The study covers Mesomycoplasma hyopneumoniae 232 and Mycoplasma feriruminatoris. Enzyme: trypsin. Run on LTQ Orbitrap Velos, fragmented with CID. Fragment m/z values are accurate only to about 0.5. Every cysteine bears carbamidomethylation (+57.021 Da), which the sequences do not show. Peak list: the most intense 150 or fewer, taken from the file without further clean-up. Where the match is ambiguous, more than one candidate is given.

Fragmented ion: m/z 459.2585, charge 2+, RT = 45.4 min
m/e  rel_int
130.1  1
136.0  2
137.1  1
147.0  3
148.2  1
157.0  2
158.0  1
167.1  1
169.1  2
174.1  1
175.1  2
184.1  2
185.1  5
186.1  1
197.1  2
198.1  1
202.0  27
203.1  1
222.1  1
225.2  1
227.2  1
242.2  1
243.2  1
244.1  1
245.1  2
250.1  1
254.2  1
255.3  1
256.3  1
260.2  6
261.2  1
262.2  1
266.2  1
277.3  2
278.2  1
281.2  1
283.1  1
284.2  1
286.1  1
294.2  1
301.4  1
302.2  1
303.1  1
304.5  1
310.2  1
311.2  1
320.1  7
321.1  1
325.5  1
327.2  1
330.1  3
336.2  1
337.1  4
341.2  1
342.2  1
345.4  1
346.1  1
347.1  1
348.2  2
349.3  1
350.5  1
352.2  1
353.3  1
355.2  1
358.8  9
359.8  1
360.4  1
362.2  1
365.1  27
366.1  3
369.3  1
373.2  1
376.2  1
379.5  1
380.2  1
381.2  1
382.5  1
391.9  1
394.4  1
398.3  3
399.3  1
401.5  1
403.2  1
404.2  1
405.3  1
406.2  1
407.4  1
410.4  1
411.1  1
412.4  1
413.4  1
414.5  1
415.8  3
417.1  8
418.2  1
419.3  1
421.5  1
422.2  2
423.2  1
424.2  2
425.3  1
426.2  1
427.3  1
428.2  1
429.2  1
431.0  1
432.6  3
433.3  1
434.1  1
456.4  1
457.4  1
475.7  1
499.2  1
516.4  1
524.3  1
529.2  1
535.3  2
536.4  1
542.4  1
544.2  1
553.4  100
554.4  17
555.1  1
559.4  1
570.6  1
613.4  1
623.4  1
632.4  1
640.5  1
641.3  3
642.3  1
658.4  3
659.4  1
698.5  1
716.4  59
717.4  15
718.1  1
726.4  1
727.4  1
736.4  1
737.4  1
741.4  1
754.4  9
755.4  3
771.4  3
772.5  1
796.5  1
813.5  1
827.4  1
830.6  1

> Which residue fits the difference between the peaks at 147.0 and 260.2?
The separation is 113.2, consistent with leucine or isoleucine (L/I) at residue mass 113.1.

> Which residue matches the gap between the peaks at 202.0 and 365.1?
Observed difference: 163.1. Matching residue: tyrosine (Y). Residue mass: 163.1.

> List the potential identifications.
SNYPPVLK (confidence 99%)

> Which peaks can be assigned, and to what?
y1 +K 147.0 | y2 +L 260.2 | y5 +PPV 553.4 | y6 +Y 716.4 | y6^2 358.8 | y7^2 +N 415.8 | b2 +SN 202.0 | b3 +Y 365.1 | b6 +PPV 658.4 | b7 +L 771.4 | y5-18 535.3 | b2-17 185.1 | b6-17 641.3 | b7-17 754.4 | a3 337.1 | immonium Y 136.0 | b3+i 366.1 | y5-18+i 536.4 | y5+i 554.4 | b6-17+i 642.3 | b6+i 659.4 | y6+i 717.4 | b7-17+i 755.4 | b7+i 772.5

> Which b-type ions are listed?
b2, b3, b6 and b7.

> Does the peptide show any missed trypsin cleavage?
None present.

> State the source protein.
PB1 domain-containing protein (mhp683, Q5ZZM4, Mesomycoplasma hyopneumoniae), residues 501 to 508.

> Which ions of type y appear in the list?
y1, y2, y5, y6 and y7.